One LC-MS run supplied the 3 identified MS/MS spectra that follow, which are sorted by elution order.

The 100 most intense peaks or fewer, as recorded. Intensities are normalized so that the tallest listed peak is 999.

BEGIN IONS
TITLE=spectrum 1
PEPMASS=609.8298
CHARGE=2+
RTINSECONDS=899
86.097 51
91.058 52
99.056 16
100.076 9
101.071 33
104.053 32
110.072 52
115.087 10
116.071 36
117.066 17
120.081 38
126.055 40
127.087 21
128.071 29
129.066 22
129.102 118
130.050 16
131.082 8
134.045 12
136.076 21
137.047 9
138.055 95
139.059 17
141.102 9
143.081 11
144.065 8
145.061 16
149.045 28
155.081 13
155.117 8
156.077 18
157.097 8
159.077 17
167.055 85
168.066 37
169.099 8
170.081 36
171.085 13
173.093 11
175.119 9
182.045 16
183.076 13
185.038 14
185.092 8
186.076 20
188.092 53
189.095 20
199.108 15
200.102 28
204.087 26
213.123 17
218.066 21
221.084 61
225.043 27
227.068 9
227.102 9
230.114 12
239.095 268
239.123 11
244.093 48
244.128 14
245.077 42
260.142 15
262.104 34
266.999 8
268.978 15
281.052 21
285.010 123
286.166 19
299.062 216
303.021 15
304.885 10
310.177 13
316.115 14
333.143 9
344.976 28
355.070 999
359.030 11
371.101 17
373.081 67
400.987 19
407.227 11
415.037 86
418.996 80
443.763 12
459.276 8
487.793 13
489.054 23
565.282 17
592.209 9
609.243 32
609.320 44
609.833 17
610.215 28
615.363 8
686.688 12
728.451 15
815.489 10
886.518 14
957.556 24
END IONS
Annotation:
mz,ion
134.045,y1+ +D
262.104,y2+ +Q
333.143,y3+ +A
260.142,b2+ +MK
459.276,b4+ +KA
615.363,b6+ +GV
728.451,b7+ +L
815.489,b8+ +S
886.518,b9+ +A
443.763,b9++
957.556,b10+ +A
244.093,y2-H2O+
245.077,y2-NH3+
316.115,y3-NH3+
609.833,parent++
86.097,imm(L/I)
101.071,imm(Q)
104.053,imm(M)
Ranking:
#1 MKKAGVLSAAQD (probable)
Bond coverage: 8 of 11 | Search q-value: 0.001

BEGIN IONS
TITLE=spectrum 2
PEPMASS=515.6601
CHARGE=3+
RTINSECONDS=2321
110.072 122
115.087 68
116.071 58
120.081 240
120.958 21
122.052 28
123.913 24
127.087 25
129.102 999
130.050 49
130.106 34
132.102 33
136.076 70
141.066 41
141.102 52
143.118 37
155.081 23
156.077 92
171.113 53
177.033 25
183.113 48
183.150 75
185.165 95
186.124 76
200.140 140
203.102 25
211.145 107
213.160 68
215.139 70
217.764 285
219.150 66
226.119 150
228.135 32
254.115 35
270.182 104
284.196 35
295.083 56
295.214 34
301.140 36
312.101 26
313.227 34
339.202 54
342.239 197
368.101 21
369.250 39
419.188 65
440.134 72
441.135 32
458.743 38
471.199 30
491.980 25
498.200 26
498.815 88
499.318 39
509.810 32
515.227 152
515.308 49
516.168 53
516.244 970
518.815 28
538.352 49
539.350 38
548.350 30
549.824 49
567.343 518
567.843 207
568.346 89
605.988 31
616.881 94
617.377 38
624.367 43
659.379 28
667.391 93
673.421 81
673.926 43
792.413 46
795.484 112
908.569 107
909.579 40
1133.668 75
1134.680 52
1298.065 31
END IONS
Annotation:
mz,ion
156.077,y1+ +H
538.352,y4+ +LRL
667.391,y5+ +E
795.484,y6+ +K
908.569,y7+ +L
518.815,y8++ +Q
1133.668,y9+ +P
567.343,y9++
616.881,y10++ +V
673.421,y11++ +L
491.980,y12+++ +K
200.140,b2+ +AK
313.227,b3+ +L
509.810,y8-H2O++
183.113,b2-NH3+
295.214,b3-H2O+
339.202,PQL internal
110.072,imm(H)
567.843,y9++ isotope
568.346,y9++ 2nd isotope
617.377,y10++ isotope
673.926,y11++ isotope
909.579,y7+ isotope
1134.680,y9+ isotope
Ranking:
#1 AKLVPQLKELRLH (secure)
Bond coverage: 10 of 12 | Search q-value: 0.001

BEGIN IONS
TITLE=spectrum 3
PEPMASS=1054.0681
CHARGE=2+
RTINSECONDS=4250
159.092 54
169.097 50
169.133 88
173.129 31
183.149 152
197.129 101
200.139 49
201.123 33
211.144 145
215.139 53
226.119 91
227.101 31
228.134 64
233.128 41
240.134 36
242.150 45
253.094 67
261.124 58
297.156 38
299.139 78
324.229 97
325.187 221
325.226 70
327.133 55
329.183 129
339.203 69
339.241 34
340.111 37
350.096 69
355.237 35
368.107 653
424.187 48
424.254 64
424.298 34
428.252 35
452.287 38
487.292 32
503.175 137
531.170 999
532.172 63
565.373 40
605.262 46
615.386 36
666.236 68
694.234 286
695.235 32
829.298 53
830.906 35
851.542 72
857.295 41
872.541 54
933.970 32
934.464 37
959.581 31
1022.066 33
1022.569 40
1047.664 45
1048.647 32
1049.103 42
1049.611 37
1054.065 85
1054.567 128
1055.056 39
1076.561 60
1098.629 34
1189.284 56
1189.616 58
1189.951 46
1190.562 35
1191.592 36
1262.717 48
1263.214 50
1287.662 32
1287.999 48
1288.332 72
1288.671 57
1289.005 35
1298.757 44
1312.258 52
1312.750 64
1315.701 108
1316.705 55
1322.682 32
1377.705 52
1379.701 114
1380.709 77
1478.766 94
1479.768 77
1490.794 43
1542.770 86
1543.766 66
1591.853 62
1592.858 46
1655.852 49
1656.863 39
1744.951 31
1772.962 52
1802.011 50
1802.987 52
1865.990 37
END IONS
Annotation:
mz,ion
872.541,y8+
959.581,y9+ +S
1322.682,y12+ +SEM(ox)
1379.701,y13+ +G
1542.770,y14+ +Y
1655.852,y15+ +L
1865.990,y17+ +PI
242.150,b2+ +(ac)-AK
339.203,b3+ +P
452.287,b4+ +I
565.373,b5+ +L
1315.701,y13-CH4SO+
1478.766,y14-CH4SO+
1591.853,y15-CH4SO+
1022.066,parent-CH4SO++
1054.065,parent++
1022.569,parent-CH4SO++ isotope
1054.567,parent++ isotope
1316.705,y13-CH4SO+ isotope
1380.709,y13+ isotope
1479.768,y14-CH4SO+ isotope
1543.766,y14+ isotope
1592.858,y15-CH4SO+ isotope
1656.863,y15+ isotope
Ranking:
#1 (ac)-AKPILYGSEM(ox)SPAVRAVFL (probable)
Bond coverage: 8 of 18 | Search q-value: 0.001

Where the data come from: The biological material was derived from Hermetia illucens. Whole larvae collected 24 h after injection were ground in liquid nitrogen and lysed in 8 M urea with protease inhibitor, sonicated and centrifuged; peptides were collected by ultrafiltration and analysed by EASY-nLC 1200 nanoLC-MS/MS on a Q Exactive HF-X. Sample details: material: whole larvae; time: fifth-instar larvae, 24 h after challenge; treatment: untreated control; extract: 8 M urea lysate, ultrafiltration filtrate (peptides). The workflow contained no protease digestion step. Spectra from Q Exactive HF-X, fragmentation method HCD.